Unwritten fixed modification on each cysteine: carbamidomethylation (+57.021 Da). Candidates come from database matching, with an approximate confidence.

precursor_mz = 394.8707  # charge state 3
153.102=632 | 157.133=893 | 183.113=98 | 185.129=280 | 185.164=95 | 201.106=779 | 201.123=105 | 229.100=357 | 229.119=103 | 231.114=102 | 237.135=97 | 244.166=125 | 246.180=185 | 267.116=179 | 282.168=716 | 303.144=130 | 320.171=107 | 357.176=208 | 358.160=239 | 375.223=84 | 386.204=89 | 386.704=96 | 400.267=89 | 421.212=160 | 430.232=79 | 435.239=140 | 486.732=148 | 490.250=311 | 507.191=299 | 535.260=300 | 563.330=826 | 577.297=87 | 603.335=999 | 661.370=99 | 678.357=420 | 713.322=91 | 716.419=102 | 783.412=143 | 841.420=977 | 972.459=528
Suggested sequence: IPMYDYRPK 0.99
Monoisotopic mass: 1181.5903 Da | Precursor mass error: -0.0 ppm | Share of listed intensity explained: 42% | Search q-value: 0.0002 | Protein match: Carbon monoxide dehydrogenase (aq_1192, O67252) | Position in protein: 89-97 | Precursor neutral mass: 1181.590 Da | Order not shown by the fragments: P8-K9
Fragment assignments:
y2 244.166
y4(2+) 282.168
y8(3+) 357.176
y3 400.267
y6(2+) 421.212
y7(2+) 486.732
internal-PMYD 507.191
y8(2+) 535.260
y4 563.330
y5 678.357
y6 841.420
y7 972.459

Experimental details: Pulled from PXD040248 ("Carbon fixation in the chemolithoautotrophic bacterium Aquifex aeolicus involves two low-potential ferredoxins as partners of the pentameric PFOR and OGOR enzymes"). Source organism: Aquifex aeolicus. The proteins underwent trypsin digestion. The spectra come from Q Exactive, and fragmentation was by HCD.